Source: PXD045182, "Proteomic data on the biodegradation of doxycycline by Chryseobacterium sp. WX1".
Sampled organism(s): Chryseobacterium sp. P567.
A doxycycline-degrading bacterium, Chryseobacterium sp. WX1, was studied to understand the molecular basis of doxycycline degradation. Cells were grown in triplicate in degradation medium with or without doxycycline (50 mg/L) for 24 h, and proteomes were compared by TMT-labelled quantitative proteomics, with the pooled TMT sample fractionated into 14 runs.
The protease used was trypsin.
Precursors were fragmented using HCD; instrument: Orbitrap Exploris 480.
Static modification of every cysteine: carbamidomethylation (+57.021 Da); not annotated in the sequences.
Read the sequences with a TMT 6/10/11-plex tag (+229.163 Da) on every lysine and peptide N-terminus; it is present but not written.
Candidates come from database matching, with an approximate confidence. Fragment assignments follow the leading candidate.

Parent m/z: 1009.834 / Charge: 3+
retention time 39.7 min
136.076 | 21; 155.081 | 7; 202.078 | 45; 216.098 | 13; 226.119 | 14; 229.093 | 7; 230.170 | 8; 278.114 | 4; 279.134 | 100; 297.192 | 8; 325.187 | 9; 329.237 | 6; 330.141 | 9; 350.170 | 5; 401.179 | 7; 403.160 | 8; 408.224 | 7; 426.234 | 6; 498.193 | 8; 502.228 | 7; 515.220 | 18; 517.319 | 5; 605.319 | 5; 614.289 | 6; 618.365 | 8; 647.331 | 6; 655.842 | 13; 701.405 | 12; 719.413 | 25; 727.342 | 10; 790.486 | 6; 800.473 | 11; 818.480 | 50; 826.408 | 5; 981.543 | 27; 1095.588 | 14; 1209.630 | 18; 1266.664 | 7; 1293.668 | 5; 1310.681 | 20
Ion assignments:
279.134 → y2
350.170 → y3
329.237 → b1
517.319 → b3
618.365 → b4
719.413 → b5
818.480 → b6
981.543 → b7
1095.588 → b8
1209.630 → b9
1310.681 → b10
701.405 → b5-H2O
800.473 → b6-H2O
790.486 → a6
155.081 → int. PG
216.098 → int. NT
226.119 → int. PGA
229.093 → int. NN
278.114 → int. YN
325.187 → int. PGAV
330.141 → int. NNT
401.179 → int. WDV
403.160 → int. TWD
426.234 → int. PGAVT
502.228 → int. VTWD
136.076 → Y immonium
230.170 → whole tag
Candidates:
1. VTSTTVYNNTPGAVTWDVVNTNNAPY (90%)
PTMs: only the fixed ones
Calculated monoisotopic mass: 3026.4824 Da
Matched intensity: 75%
Bonds covered: 11 of 25
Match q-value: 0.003
From protein: T9SS type A sorting domain-containing protein (EU348_15750, A0A411DQD8)
Residues: 567-592
Stretches of unproven order: T2-S3, P11-N23, P25-Y26